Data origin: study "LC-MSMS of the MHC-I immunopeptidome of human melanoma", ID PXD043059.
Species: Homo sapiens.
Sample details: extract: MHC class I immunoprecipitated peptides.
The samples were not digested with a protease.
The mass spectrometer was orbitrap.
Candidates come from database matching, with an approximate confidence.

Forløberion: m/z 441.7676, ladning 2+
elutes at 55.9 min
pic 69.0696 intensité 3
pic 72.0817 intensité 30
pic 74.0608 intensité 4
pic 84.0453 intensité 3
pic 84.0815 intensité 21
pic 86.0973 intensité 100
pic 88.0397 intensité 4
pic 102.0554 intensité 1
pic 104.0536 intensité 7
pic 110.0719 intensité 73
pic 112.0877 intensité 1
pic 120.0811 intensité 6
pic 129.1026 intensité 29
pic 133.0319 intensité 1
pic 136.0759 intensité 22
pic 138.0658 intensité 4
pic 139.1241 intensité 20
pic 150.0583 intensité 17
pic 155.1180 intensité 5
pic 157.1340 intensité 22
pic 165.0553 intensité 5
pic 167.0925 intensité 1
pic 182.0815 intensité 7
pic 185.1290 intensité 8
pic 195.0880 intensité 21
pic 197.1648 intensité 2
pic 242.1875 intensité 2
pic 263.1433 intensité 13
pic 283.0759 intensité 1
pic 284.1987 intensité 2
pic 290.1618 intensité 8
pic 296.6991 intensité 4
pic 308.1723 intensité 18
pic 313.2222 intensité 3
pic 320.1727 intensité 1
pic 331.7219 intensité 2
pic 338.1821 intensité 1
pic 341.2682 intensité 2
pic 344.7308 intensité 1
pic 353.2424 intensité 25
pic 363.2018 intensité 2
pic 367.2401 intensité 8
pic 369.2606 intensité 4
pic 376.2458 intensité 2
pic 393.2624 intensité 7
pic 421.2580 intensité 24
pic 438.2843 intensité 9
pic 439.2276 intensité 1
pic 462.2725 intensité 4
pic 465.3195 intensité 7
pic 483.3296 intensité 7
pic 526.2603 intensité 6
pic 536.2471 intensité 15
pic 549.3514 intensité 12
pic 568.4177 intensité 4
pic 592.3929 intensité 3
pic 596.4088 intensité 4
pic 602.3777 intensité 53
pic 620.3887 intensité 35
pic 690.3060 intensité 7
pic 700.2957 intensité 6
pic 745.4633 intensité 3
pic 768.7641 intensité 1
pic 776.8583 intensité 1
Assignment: HGLIKAIM, 99%
Mods: none | Calculated monoisotopic mass: 881.5157 Da | Precursor mass error: +5.6 ppm | Intensity explained: 64% | Bond coverage: 7 of 7 | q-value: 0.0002 | Taxon: Homo sapiens | Observed mass: 881.521 Da | Order not fixed by the main ion series: none
Peak assignments: imm K-NH3 (84.0815); imm L/I (86.0973); imm M (104.0536); imm H (110.0719); y1 (150.0583); int AI-CO (157.1340); a2 (167.0925); int AI (185.1290); b2 (195.0880); int IK (242.1875); y2 (263.1433); int GLI (284.1987); b3-H2O (290.1618); b3 (308.1723); int IKA (313.2222); b7^2+ (367.2401); a4 (393.2624); b4 (421.2580); y4 (462.2725); b5 (549.3514); a6 (592.3929); b6-H2O (602.3777); b6 (620.3887); y7 (745.4633)